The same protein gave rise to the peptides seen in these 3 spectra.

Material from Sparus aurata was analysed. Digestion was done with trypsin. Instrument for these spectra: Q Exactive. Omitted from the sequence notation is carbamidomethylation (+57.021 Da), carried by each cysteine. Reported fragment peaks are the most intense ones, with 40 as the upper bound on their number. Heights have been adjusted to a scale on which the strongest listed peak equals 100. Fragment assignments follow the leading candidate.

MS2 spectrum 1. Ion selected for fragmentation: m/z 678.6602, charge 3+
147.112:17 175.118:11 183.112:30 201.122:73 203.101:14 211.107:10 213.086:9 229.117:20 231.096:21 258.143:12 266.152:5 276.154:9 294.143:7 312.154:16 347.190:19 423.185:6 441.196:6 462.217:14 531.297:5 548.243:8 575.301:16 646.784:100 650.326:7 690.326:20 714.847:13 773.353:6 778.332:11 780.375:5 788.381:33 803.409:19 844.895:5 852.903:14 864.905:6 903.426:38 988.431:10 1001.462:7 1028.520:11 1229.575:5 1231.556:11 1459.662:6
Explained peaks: 147.112 is y1, 201.122 is a2, 203.101 is internal TE-CO, 211.107 is b2-H2O, 213.086 is internal DP, 229.117 is b2, 231.096 is internal TE, 258.143 is y2-H2O, 276.154 is y2, 312.154 is b3-H2O, 347.190 is y3, 441.196 is b4-H2O, 462.217 is y4, 548.243 is internal FERD, 575.301 is y5, 650.326 is y11²⁺, 690.326 is y6, 714.847 is y12²⁺, 788.381 is y13²⁺, 803.409 is y7, 852.903 is y14²⁺, 903.426 is y15²⁺, 988.431 is b8-H2O, 1028.520 is y9, 1231.556 is b10, 1459.662 is b12
Best hit: EVTEFERDPQLDIDAEK
ID confidence: 0.99

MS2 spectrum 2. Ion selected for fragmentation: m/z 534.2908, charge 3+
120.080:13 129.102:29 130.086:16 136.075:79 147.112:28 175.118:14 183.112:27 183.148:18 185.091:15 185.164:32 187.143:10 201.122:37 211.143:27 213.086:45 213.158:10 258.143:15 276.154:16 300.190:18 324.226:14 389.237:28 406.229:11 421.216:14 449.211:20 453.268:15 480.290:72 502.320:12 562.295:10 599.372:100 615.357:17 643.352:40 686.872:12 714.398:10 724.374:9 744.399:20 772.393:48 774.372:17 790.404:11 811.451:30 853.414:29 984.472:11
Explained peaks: 129.102 is y1-H2O, 130.086 is y1-NH3, 136.075 is immonium Y, 147.112 is y1, 183.148 is internal PL-CO, 185.091 is internal PD-CO, 185.164 is internal VI-CO, 201.122 is a2, 211.143 is internal PL, 213.086 is internal PD, 213.158 is internal VI, 258.143 is y2-H2O, 276.154 is y2, 300.190 is y5²⁺, 324.226 is internal PLL, 389.237 is y3, 406.229 is y7²⁺, 449.211 is internal RYE, 453.268 is internal PLLE, 480.290 is b4-H2O, 502.320 is y4, 562.295 is internal IRYE, 599.372 is y5, 643.352 is b5-H2O, 686.872 is y11²⁺, 714.398 is y6, 772.393 is b6-H2O, 790.404 is b6, 811.451 is y7, 984.472 is b8-H2O
Best hit: EVIRYEPDPLLEK
ID confidence: 0.99

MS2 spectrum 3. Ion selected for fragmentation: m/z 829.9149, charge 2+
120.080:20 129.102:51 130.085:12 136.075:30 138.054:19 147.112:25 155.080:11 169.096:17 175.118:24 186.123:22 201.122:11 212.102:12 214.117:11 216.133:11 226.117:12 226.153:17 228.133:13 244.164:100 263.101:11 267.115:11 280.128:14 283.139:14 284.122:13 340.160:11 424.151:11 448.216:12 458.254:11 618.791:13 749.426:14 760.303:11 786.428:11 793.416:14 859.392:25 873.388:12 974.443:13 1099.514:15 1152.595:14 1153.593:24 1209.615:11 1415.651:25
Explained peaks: 129.102 is y1-H2O, 130.085 is y1-NH3, 136.075 is immonium Y, 147.112 is y1, 226.153 is y2-H2O, 228.133 is internal GGL, 244.164 is y2, 267.115 is a2, 424.151 is b3, 458.254 is y4, 760.303 is b6, 786.428 is y8, 873.388 is b7, 974.443 is b8, 1415.651 is b13
Best hit: YMEAQHLTGGLVDPK
ID confidence: 0.99

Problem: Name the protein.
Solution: Envoplakin a (evpla, A0A671YGU6).